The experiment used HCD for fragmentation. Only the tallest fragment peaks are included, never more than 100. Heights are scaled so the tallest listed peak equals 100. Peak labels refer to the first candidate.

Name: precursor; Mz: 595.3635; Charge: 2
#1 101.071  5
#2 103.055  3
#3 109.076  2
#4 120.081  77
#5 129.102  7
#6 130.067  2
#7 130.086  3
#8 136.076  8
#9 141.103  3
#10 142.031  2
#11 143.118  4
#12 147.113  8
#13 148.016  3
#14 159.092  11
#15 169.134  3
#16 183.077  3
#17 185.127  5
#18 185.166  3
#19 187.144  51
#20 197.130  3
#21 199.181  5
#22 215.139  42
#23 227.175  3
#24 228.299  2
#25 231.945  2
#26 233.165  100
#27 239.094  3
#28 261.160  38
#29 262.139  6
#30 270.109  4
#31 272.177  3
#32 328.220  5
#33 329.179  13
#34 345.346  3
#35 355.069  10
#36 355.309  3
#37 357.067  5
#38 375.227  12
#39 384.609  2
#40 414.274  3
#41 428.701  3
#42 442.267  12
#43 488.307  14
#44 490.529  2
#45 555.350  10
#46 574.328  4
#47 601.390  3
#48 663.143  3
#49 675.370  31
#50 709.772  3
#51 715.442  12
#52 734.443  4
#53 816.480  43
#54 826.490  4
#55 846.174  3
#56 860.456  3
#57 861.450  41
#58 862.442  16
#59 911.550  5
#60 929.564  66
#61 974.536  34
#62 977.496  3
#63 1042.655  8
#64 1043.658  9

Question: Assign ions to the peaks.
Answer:
147.113,y1 +K
262.139,y2 +D
375.227,y3 +L
488.307,y4 +L
601.390,y5 +L
816.480,y7 +TN
929.564,y8 +L
1042.655,y9 +L
261.160,b2 +FL
129.102,y1-H2O
130.086,y1-NH3
911.550,b8-NH3
233.165,a2
187.144,int(LT-CO)
197.130,int(LT-H2O)
199.181,int(LL-CO)
215.139,int(LT)
227.175,int(LL)
328.220,int(LLT)
329.179,int(LTN)
442.267,int(LLTN)
120.081,imm(F)
1043.658,y9 isotope

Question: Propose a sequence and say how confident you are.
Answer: FLLTNLLLDK
Probability: 99%
Other possibilities: none close

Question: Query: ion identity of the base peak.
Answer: m/z 233.165 is a2: the first 2 residues (FL), charge 1+, minus CO.